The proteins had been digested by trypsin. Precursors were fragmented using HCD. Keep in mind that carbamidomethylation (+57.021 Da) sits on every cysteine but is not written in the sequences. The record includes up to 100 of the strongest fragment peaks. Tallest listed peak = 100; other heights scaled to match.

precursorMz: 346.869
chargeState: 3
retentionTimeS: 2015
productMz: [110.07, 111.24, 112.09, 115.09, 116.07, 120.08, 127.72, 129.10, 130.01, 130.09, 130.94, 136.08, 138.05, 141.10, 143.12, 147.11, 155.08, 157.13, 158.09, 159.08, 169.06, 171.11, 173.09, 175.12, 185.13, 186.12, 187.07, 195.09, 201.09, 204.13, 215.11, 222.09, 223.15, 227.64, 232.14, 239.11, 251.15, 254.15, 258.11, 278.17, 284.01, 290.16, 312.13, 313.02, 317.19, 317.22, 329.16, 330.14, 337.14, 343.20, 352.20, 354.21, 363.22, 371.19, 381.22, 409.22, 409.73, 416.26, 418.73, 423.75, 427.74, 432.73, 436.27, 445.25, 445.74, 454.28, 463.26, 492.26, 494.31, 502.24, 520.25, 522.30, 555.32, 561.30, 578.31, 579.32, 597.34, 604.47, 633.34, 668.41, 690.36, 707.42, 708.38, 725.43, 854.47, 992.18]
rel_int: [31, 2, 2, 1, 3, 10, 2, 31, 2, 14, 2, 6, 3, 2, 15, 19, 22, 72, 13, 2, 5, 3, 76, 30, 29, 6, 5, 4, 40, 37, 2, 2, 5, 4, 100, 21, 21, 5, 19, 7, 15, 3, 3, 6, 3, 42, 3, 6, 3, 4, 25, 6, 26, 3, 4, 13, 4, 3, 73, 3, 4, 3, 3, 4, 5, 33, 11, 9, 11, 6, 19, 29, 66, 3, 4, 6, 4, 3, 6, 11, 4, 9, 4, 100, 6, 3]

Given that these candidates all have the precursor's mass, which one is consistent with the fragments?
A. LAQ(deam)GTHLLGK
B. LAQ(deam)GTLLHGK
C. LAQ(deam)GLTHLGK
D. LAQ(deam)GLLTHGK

C = LAQ(deam)GLTHLGK.

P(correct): 99%
Fragment ions:
725.43 y7
173.09 internal AQ(deam)-CO
418.73 y8-H2O^2
157.13 a2
555.32 y5
317.22 y3
201.09 internal AQ(deam)
204.13 y2
454.28 y4
110.07 imm. H
129.10 y1-H2O
185.13 b2
363.22 y7^2
352.20 internal LTH
251.15 internal HL
239.11 internal TH
258.11 internal AQ(deam)G
147.11 y1
143.12 internal GL-CO
130.09 y1-NH3
409.22 internal GLTH
463.26 y9^2
668.41 y6
707.42 y7-H2O
278.17 y5^2
354.21 y7-H2O^2
186.12 y2-H2O
854.47 y8
223.15 internal HL-CO
187.07 internal Q(deam)G
409.73 b8-NH3^2
427.74 y8^2
343.20 a4
227.64 y4^2
436.27 y4-H2O
171.11 internal GL
371.19 b4
159.08 internal Q(deam)G-CO